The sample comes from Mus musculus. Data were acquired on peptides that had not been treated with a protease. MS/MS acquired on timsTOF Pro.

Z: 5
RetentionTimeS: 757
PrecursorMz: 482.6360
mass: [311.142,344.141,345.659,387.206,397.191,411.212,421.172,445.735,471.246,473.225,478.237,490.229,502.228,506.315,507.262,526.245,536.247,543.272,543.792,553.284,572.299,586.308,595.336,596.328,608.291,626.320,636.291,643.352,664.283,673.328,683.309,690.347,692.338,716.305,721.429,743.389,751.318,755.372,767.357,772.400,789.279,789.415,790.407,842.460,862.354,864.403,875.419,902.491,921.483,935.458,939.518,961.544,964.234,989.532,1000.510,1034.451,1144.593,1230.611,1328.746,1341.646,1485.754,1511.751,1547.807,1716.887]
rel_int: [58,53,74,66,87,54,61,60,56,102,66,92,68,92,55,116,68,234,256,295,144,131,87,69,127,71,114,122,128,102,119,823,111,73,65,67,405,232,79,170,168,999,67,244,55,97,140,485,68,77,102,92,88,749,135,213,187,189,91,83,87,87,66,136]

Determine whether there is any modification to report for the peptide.
Modifications to report: none.

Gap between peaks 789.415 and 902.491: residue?
gap=113.076; residue=leucine or isoleucine (L/I); residue mass=113.084

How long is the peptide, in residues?
Its length is 20 residues.

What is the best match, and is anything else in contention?
1. WISKQEYDESGPSIVHRKCF, probability 0.99

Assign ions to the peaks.
397.191,y3
553.284,y4
690.347,y5
789.415,y6
902.491,y7
989.532,y8
543.792,y9(2+)
572.299,y10(2+)
387.206,b3
643.352,b5
772.400,b6
935.458,b7
673.328,y5-NH3
626.320,b5-NH3
755.372,b6-NH3
421.172,int. QEY
506.315,int. IVHR

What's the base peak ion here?
Peak at m/z 789.415, assigned y6: the last 6 residues (VHRKCF), charge 1+.